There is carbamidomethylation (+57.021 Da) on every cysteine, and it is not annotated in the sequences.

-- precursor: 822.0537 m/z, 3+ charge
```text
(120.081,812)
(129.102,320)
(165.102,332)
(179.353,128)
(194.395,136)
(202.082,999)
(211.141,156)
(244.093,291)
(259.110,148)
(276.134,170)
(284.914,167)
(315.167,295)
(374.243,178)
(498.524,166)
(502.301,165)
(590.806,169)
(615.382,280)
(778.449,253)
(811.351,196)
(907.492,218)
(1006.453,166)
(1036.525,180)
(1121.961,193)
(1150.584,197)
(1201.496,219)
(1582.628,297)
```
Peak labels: [(120.081, "Imm-F"), (129.102, "y1-H2O"), (244.093, "int(QD)"), (259.110, "b2-NH3"), (276.134, "b2"), (374.243, "y3"), (502.301, "y4"), (615.382, "y5"), (778.449, "y6"), (907.492, "y7"), (1036.525, "y8"), (1150.584, "y9"), (1201.496, "b10")]
Candidate sequences:
  FQDPGHQFEDLNEEYLQNLK, probable, 90%
Modifications: none
Chemical formula: C110H158N28O37
Precursor error: +2.0 ppm
Explained intensity: 50%
From protein: Uncharacterized protein LOC113501747 (LOC113501747, A0A7E5WDM5)
Protein positions: 285-304
Order taken from the database: F1-Q2, D3-D10, N18-K20

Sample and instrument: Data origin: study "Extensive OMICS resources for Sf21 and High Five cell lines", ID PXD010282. The study covers Spodoptera frugiperda and Trichoplusia ni. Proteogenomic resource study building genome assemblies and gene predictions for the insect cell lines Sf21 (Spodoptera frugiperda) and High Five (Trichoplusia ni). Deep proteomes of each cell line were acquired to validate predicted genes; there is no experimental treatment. Digestion of the proteins employed trypsin. These are deconvoluted peaks, so an ion of higher charge, the precursor included, can appear at its 1+ m/z.